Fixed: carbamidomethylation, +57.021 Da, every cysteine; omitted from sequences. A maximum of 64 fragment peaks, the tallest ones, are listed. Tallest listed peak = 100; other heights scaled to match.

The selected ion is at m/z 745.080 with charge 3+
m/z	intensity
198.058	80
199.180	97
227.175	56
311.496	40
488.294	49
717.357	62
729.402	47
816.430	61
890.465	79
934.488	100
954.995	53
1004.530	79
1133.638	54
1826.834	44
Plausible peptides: {"IIVEFSSPNIAKPFHAGHLR": 0.90}
Mods: none
Molecular formula: C104H161N29O26
Calculated monoisotopic mass: 2232.2168 Da
Explained intensity: 46%
Cleavages seen: 5 of 19
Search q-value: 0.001
Residues whose order the peaks leave open: V3-F5, P8-I10, A11-K12, P13-R20
Interpreted peaks:
y8	934.488
y10	1133.638
y13^2	729.402
y15^2	816.430
b2	227.175
a2	199.180

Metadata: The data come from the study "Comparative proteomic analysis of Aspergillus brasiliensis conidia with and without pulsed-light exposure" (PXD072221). Organism: Aspergillus brasiliensis CBS 101740. Recorded for this sample: strain: CBS 101740; material: conidia; treatment: untreated control; dose: 0 J/cm2. Proteolysis: trypsin. Mass spectrometer used: Q Exactive HF.